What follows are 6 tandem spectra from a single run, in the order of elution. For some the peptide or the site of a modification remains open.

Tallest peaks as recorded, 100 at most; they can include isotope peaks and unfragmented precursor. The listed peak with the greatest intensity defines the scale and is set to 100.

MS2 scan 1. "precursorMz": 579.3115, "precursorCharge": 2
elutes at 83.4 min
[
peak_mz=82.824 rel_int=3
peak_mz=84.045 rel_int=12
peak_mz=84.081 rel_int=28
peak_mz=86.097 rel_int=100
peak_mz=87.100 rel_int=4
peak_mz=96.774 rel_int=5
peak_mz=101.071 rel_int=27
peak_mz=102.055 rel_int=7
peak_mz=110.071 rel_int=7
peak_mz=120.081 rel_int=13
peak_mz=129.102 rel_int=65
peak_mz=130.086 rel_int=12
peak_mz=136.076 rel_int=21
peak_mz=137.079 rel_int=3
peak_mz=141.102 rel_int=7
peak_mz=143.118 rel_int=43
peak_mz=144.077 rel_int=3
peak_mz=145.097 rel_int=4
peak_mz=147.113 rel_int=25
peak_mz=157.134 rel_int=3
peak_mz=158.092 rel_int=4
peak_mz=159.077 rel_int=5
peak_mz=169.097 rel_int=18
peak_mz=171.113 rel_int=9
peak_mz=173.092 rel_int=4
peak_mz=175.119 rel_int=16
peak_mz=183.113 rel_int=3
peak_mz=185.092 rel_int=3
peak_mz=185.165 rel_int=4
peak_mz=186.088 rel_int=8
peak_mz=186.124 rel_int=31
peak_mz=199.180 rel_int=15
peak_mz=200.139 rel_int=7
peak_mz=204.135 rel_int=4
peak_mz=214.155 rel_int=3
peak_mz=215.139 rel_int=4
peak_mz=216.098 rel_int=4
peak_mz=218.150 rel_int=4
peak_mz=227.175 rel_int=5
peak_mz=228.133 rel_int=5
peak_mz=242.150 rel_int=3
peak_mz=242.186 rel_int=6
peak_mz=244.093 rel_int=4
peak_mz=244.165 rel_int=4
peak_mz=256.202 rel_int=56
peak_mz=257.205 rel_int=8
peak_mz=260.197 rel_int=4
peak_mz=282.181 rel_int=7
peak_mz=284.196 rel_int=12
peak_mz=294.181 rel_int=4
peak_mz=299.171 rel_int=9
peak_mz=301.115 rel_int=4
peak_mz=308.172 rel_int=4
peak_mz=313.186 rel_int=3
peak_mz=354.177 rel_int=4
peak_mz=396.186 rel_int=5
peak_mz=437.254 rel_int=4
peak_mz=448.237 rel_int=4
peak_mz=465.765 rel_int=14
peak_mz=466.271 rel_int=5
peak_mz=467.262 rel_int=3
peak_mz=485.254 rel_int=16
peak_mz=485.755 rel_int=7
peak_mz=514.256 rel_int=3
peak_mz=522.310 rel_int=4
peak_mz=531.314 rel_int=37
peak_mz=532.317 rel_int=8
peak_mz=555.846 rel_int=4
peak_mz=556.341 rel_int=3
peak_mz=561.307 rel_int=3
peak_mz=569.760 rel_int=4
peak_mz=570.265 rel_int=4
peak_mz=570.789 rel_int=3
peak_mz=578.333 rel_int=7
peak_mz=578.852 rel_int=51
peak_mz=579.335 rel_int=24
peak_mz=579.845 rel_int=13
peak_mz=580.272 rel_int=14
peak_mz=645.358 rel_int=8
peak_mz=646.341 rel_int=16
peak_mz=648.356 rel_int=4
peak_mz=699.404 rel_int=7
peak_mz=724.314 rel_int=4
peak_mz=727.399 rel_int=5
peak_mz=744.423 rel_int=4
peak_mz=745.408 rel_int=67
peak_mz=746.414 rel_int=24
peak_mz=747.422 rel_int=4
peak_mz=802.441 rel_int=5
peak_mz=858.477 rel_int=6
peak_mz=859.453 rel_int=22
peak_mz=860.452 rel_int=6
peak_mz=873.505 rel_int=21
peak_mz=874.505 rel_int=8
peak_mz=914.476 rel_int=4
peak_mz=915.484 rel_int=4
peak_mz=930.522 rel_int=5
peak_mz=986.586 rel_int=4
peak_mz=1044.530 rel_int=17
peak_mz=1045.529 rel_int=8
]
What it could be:
- IGQNVN[Deamidated]PSSIK - confident
Matched intensity: 50%
Observed mass: 1156.608 Da
Fragment ions: Q-NH3 immonium 84.045; K-NH3 immonium 84.081; L/I immonium 86.097; L/I immonium M+1 87.100; Q immonium 101.071; y1-H2O 129.102; y1-NH3 130.086; a2 143.118; y1 147.113; b2 171.113; y2-H2O 242.186; y2 260.197; b3 299.171; b4-NH3 396.186; y9-H2O++ 485.254; y9-H2O++ M+1 485.755; y10-NH3++ 514.256; y5 531.314; y5 M+1 532.317; y6 646.341; y7-H2O 727.399; y7 745.408; y7 M+1 746.414; y7 M+2 747.422; y8 859.453; y8 M+1 860.452; y10 1044.530; y10 M+1 1045.529

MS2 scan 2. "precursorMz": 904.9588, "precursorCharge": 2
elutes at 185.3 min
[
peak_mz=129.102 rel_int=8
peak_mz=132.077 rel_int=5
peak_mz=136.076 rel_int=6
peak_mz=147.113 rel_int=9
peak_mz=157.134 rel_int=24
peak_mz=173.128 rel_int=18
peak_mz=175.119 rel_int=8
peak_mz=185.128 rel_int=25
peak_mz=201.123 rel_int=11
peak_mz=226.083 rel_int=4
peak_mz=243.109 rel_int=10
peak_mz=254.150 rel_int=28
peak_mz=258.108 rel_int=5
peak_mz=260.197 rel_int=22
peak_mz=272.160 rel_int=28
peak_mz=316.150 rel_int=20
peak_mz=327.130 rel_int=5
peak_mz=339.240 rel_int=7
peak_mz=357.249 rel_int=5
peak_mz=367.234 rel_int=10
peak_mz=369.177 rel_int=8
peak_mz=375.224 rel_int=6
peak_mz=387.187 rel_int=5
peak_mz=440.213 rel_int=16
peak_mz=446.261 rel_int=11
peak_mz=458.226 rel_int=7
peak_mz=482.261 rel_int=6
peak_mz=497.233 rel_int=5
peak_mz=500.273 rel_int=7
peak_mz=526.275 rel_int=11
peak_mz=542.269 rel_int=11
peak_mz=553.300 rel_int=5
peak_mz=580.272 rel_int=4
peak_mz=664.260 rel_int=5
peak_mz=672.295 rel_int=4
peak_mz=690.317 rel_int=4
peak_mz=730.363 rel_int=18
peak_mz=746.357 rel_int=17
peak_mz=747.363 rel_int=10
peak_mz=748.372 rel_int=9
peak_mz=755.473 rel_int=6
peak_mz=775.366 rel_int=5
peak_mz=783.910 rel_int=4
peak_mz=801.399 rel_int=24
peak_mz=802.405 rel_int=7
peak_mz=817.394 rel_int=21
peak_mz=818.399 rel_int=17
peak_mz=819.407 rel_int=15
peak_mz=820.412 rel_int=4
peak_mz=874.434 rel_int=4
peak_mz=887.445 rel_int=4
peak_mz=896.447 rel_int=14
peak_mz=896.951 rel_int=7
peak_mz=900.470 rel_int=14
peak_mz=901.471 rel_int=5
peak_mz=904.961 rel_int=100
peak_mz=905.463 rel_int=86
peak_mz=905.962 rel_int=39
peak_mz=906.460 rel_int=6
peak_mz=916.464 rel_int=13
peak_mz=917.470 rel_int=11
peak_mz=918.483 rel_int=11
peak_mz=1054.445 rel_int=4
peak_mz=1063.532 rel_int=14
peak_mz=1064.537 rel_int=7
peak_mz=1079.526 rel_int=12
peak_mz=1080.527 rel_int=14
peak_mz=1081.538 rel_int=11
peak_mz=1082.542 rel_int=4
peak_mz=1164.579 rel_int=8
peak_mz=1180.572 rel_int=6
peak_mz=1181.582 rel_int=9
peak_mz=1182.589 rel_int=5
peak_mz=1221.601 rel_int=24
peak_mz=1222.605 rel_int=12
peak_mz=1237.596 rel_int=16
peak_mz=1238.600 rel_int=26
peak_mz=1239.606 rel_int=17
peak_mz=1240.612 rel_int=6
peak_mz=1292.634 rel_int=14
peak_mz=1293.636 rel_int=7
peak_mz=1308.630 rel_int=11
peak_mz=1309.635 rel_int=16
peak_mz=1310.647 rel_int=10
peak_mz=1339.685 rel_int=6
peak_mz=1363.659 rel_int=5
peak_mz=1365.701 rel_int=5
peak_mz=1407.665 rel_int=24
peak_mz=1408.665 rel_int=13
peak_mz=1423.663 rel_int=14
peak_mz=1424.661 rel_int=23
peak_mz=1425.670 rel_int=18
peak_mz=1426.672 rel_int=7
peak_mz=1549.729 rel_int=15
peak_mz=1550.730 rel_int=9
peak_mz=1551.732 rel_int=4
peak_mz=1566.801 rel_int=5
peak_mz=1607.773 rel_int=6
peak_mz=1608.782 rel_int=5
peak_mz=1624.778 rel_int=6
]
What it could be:
- NQGGLGDINYPLVADLK and a sodium ion in place of a proton (+21.982 Da), position not fixed by the fragments - fairly confident
Observed mass: 1807.903 Da
Fragment ions: y1-H2O 129.102; Y immonium 136.076; y1 147.113; b2-NH3 226.083; b2 243.109; y2 260.197; y3 375.224; y4 446.261; b7 664.260; y7 755.473; y15++ 783.910; precursor-NH3++ 896.447; precursor-NH3++ M+1 896.951; precursor++ 904.961; precursor++ M+1 905.463; precursor++ M+2 905.962; precursor++ M+3 906.460; b10 1054.445; y12 1339.685; b13 1363.659; b15 1549.729; b15 M+1 1550.730; b15 M+2 1551.732; y15 1566.801

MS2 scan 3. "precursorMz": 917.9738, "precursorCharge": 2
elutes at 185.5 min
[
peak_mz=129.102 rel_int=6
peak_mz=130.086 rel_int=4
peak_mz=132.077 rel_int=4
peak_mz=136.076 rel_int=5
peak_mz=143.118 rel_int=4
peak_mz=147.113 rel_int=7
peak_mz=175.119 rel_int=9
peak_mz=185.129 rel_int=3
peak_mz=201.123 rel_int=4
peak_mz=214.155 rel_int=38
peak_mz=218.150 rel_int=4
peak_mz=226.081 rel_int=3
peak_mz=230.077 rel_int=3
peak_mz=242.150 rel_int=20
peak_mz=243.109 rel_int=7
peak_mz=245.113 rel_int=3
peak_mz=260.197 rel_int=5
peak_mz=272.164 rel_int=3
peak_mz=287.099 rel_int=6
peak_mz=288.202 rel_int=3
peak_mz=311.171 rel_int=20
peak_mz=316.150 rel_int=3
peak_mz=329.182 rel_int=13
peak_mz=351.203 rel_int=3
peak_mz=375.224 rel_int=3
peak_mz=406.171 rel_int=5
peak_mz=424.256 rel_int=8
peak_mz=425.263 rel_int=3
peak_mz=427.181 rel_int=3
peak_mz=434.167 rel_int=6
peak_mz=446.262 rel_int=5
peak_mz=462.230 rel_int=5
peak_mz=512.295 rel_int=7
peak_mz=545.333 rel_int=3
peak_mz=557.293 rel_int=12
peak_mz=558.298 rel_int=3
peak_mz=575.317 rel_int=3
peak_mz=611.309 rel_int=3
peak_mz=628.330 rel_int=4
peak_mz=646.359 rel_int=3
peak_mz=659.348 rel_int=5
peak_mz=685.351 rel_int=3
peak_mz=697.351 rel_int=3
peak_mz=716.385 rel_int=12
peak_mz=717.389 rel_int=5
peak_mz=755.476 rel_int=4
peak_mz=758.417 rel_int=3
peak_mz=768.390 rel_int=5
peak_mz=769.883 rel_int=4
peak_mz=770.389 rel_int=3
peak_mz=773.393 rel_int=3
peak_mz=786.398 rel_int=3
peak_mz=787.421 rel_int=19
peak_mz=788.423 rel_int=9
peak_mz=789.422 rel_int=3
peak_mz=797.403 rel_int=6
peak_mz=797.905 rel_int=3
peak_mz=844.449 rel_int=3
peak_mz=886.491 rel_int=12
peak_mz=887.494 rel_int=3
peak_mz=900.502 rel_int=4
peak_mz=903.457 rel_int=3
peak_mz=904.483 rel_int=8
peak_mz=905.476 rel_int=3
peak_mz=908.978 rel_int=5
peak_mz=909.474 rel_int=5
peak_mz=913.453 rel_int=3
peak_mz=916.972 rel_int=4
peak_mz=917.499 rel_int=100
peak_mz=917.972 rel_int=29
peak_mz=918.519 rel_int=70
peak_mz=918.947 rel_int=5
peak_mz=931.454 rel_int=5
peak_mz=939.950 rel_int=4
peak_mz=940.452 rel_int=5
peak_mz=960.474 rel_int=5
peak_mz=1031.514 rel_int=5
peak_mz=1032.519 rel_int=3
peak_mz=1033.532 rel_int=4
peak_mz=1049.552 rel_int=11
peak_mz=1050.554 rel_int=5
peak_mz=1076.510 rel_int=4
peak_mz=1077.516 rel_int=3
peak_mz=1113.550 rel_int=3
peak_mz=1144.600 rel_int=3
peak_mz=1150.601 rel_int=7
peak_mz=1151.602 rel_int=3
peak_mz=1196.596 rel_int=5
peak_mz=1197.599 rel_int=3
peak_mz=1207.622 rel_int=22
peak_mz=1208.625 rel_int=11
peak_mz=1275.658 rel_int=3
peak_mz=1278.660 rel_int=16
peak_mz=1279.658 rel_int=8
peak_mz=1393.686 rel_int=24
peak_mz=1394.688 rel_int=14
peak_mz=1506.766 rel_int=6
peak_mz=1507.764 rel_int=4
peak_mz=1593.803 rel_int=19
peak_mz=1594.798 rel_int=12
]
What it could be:
- [Carbamidomethyl]-ALSIDAGTYVAGFSHLR - leaning
Observed mass: 1833.933 Da
Fragment ions: Y immonium 136.076; y1 175.119; int. LS 201.123; a2 214.155; b2 242.150; y2 288.202; b3-H2O 311.171; int. SID 316.150; b3 329.182; b4-H2O 424.256; b4-H2O M+1 425.263; y4 512.295; b5 557.293; b5 M+1 558.298; b6 628.330; b7 685.351; y13++ 697.351; y6 716.385; y6 M+1 717.389; b8-H2O 768.390; b8 786.398; y7 787.421; y7 M+1 788.423; y7 M+2 789.422; y15++ 797.403; y15++ M+1 797.905; y8 886.491; y8 M+1 887.494; precursor-H2O++ 908.978; precursor-H2O++ M+1 909.474; precursor++ 917.972; b9-H2O 931.454; y9 1049.552; y9 M+1 1050.554; y10 1150.601; y10 M+1 1151.602; y11 1207.622; y11 M+1 1208.625; y12 1278.660; y12 M+1 1279.658; y13 1393.686; y13 M+1 1394.688; y14 1506.766; y14 M+1 1507.764; y15 1593.803; y15 M+1 1594.798

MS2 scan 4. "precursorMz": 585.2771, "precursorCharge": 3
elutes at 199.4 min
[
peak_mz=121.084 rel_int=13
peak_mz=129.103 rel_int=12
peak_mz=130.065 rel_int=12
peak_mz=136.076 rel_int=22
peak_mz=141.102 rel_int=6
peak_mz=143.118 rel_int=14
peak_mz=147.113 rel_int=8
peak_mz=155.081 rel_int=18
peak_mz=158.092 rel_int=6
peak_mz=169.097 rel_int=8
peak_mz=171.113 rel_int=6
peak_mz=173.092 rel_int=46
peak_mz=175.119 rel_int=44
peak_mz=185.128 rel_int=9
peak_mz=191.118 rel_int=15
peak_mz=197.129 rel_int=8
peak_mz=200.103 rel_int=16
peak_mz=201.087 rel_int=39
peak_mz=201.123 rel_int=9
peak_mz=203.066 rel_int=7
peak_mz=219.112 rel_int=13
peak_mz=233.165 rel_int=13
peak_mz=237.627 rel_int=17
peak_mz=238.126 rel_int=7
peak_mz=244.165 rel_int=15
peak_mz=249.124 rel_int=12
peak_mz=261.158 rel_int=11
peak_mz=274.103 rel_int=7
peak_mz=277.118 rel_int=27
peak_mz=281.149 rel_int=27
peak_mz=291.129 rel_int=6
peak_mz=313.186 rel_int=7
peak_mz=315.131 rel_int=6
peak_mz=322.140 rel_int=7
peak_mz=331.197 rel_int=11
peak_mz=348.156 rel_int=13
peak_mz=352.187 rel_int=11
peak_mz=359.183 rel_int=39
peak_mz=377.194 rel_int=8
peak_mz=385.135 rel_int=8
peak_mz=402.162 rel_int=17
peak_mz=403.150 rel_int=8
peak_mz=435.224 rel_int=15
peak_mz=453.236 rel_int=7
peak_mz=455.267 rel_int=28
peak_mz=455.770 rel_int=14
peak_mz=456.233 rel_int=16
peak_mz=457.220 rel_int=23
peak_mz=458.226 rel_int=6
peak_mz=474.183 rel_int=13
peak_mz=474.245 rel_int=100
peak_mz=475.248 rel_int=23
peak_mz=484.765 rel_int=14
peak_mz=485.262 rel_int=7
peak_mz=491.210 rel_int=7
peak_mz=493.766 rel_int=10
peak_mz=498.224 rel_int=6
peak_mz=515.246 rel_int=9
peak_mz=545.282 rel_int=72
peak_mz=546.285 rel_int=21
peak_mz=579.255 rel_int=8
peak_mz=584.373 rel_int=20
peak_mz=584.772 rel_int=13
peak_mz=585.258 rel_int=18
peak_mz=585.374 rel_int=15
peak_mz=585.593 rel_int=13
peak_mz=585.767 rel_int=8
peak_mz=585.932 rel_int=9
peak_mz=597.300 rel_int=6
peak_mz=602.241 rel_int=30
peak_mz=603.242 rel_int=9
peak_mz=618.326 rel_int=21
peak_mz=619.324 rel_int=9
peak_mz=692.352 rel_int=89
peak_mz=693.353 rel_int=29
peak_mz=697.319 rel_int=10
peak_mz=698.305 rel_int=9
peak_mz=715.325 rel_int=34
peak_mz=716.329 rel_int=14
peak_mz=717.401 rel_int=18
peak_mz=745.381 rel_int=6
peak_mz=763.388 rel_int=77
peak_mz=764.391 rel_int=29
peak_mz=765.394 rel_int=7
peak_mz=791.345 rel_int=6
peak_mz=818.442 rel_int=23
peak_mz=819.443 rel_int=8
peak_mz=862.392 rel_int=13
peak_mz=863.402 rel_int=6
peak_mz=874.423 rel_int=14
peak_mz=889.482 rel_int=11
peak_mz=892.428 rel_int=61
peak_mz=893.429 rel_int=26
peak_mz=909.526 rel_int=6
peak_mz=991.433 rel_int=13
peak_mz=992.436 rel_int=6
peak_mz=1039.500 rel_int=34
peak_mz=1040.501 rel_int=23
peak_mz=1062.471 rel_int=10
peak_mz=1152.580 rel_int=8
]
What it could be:
- AESDAQIFEAFAPW[Oxidation]R - leaning
Observed mass: 1752.809 Da
Fragment ions: int. AP-CO 141.102; y1-NH3 158.092; int. AP 169.097; a2 173.092; y1 175.119; int. AF-CO 191.118; int. AQ 200.103; b2 201.087; int. SD 203.066; int. AF 219.112; int. IF-CO 233.165; y3++ 237.627; y3++ M+1 238.126; int. FE-CO 249.124; int. IF 261.158; int. SDA 274.103; int. FE 277.118; int. AQI 313.186; int. DAQ 315.131; int. FEA 348.156; y2-H2O 359.183; y2 377.194; b4-H2O 385.135; int. SDAQ 402.162; b4 403.150; y3-H2O 456.233; y3-NH3 457.220; y3-NH3 M+1 458.226; b5 474.183; y3 474.245; y3 M+1 475.248; y4 545.282; y4 M+1 546.285; b6 602.241; b6 M+1 603.242; y5 692.352; y5 M+1 693.353; b7-H2O 697.319; b7-NH3 698.305; b7 715.325; b7 M+1 716.329; y6 763.388; y6 M+1 764.391; y6 M+2 765.394; b8 862.392; b8 M+1 863.402; y7-H2O 874.423; y7 892.428; y7 M+1 893.429; b9 991.433; b9 M+1 992.436; y8 1039.500; y8 M+1 1040.501; b10 1062.471; y9 1152.580

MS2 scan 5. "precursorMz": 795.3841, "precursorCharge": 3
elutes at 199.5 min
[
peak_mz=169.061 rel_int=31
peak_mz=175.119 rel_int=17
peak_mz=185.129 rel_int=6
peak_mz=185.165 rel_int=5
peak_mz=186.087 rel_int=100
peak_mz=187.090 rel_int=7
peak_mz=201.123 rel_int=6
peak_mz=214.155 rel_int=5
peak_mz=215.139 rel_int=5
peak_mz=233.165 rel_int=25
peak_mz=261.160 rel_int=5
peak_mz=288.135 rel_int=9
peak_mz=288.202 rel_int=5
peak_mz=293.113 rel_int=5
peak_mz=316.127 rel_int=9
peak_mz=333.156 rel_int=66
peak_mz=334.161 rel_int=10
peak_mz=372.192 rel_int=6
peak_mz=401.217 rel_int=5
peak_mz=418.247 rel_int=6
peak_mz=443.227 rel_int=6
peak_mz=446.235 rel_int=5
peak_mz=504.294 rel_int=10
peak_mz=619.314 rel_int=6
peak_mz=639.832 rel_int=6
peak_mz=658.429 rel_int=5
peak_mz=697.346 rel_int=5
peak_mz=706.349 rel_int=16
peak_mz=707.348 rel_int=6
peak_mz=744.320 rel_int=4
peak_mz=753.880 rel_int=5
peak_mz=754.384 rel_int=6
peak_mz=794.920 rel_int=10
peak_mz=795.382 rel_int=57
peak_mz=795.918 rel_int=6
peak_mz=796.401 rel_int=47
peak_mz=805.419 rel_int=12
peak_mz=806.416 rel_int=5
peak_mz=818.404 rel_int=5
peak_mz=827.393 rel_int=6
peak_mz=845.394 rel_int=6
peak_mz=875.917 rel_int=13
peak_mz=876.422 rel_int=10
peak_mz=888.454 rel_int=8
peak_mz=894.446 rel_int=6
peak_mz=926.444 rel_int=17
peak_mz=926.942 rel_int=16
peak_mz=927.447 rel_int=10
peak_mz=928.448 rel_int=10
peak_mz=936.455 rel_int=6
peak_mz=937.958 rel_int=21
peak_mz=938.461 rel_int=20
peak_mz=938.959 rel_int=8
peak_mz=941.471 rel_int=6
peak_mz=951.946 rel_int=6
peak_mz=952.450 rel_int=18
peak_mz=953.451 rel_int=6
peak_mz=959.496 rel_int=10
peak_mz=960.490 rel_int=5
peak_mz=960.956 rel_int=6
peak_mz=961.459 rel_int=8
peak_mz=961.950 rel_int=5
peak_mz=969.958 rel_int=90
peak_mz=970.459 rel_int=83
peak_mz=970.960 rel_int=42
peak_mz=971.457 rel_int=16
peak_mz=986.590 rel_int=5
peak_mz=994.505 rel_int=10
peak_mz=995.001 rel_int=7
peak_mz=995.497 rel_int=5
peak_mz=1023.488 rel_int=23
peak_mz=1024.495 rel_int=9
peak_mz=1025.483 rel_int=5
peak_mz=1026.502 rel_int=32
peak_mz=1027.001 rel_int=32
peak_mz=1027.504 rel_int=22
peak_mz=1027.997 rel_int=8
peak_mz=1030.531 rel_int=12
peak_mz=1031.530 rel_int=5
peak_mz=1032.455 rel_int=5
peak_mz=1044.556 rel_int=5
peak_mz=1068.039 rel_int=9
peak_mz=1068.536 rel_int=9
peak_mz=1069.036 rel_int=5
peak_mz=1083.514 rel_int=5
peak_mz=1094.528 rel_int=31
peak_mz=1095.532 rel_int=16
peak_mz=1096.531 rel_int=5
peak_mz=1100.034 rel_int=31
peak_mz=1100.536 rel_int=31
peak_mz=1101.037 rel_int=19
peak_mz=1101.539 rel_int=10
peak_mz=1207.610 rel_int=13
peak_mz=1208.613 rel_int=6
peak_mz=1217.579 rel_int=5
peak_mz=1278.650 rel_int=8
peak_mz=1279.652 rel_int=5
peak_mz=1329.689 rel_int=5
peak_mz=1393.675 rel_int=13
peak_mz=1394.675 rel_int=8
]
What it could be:
- GQFISTS[Formyl]EIDALAAM[Oxidation]VSDSNKR - fairly confident
Matched intensity: 86%
Observed mass: 2383.130 Da
Fragment ions: b2-NH3 169.061; y1 175.119; int. AL 185.129; b2 186.087; b2 M+1 187.090; int. IS 201.123; int. FI-CO 233.165; int. FI 261.160; b3-NH3 316.127; b3 333.156; b3 M+1 334.161; a4 418.247; b4 446.235; y4 504.294; y5 619.314; y12++ 639.832; y13++ 697.346; y6 706.349; y6 M+1 707.348; y14++ 753.880; y14++ M+1 754.384; precursor+++ 795.382; y7 805.419; y7 M+1 806.416; y15++ 818.404; y16++ 875.917; y16++ M+1 876.422; y8-CH4SO 888.454; y17-CH4SO++ 894.446; y17++ 926.444; y17++ M+1 926.942; y17++ M+2 927.447; y18-CH4SO++ 937.958; y18-CH4SO++ M+1 938.461; y18-CH4SO++ M+2 938.959; y8 952.450; y8 M+1 953.451; y9-CH4SO 959.496; y18-H2O++ 960.956; y18-H2O++ M+1 961.459; y18++ 969.958; y18++ M+1 970.459; y18++ M+2 970.960; y18++ M+3 971.457; y19-CH4SO++ 994.505; y19-CH4SO++ M+1 995.001; y19-CH4SO++ M+2 995.497; y9 1023.488; y9 M+1 1024.495; y19++ 1026.502; y19++ M+1 1027.001; y19++ M+2 1027.504; y19++ M+3 1027.997; y10-CH4SO 1030.531; y10-CH4SO M+1 1031.530; y20-CH4SO++ 1068.039; y20-CH4SO++ M+1 1068.536; y20-CH4SO++ M+2 1069.036; y10 1094.528; y10 M+1 1095.532; y10 M+2 1096.531; y20++ 1100.034; y20++ M+1 1100.536; y20++ M+2 1101.037; y20++ M+3 1101.539; y11 1207.610; y11 M+1 1208.613; y12 1278.650; y12 M+1 1279.652; y13 1393.675; y13 M+1 1394.675

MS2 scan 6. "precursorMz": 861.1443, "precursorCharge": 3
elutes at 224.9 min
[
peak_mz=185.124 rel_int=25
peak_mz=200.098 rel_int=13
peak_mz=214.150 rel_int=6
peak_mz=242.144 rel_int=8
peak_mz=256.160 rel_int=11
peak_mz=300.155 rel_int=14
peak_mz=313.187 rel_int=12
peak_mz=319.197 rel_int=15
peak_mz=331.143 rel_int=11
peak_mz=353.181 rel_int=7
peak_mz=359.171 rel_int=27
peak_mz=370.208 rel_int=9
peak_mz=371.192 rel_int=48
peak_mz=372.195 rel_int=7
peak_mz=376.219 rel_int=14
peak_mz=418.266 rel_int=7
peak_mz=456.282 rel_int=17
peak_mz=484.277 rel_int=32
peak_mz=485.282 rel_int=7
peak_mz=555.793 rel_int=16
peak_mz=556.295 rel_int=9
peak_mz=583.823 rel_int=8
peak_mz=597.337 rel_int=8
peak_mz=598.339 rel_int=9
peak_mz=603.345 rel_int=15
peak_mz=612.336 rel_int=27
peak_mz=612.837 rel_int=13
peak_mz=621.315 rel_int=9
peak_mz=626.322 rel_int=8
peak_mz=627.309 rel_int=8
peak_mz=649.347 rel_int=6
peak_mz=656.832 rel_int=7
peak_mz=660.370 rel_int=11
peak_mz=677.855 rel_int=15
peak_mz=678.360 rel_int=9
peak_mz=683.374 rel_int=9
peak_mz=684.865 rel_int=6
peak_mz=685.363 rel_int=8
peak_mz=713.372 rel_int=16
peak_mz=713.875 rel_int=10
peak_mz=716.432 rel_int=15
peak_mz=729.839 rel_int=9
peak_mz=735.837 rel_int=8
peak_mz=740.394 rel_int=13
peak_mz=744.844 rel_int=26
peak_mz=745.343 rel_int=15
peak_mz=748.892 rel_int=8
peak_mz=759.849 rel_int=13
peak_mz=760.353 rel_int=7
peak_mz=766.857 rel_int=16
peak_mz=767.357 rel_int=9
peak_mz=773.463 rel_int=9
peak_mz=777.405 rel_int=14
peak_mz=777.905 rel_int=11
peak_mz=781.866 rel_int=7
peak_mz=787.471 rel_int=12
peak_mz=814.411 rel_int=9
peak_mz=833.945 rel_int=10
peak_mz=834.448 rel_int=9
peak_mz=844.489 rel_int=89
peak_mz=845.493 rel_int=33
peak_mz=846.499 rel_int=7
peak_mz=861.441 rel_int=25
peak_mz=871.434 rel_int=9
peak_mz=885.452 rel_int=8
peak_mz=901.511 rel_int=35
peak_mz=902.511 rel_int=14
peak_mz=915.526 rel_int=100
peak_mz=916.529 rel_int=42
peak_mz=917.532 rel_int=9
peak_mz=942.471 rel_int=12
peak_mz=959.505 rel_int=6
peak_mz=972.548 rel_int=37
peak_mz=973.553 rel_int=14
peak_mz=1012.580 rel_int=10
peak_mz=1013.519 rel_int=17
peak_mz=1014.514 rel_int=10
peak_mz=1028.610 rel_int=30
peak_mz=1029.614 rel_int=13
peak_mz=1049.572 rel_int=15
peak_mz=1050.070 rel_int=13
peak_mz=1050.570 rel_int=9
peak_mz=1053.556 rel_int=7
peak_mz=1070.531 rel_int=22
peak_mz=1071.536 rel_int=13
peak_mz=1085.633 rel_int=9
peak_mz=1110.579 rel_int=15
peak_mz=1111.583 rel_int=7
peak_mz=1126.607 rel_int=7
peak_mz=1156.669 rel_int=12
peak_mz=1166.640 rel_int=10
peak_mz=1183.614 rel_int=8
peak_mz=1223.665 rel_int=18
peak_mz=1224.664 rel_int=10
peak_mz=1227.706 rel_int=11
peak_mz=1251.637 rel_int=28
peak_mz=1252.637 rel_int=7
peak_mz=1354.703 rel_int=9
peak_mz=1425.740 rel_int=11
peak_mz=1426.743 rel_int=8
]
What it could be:
- AIADLPSK[Carbamidomethyl]EQLMAQIAGAINAVATK - tentative
- AIADLPSKE[Carbamidomethyl]QLMAQIAGAINAVATK - doubtful
Observed mass: 2580.411 Da
Fragment ions for the first candidate: int. IAD 300.155; int. AQI 313.187; y3 319.197; int. MAQ 331.143; b4-H2O 353.181; int. PSK[Carbamidomethyl] 370.208; b4 371.192; b4 M+1 372.195; y4 418.266; a5 456.282; b5 484.277; b5 M+1 485.282; b10++ 555.793; b10++ M+1 556.295; y6 603.345; b11++ 612.336; b11++ M+1 612.837; int. PSK[Carbamidomethyl]EQ 627.309; b12++ 677.855; b12++ M+1 678.360; b13++ 713.372; b13++ M+1 713.875; y7 716.432; int. PSK[Carbamidomethyl]EQL 740.394; b14++ 777.405; b14++ M+1 777.905; y8 787.471; b15++ 833.945; b15++ M+1 834.448; y9 844.489; y9 M+1 845.493; y9 M+2 846.499; y10 915.526; y10 M+1 916.529; y10 M+2 917.532; y11 1028.610; y11 M+1 1029.614; y20++ 1049.572; y20++ M+1 1050.070; y20++ M+2 1050.570; b10 1110.579; b10 M+1 1111.583; y12 1156.669; b11 1223.665; b11 M+1 1224.664; y13 1227.706; b12 1354.703; b13 1425.740; b13 M+1 1426.743

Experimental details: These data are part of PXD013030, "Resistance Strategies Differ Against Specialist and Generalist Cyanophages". Sample details: organism: Synechococcus; treatment: cyanophage infection. Proteins were subjected to digestion with trypsin. How were the spectra acquired? On Q Exactive, using HCD.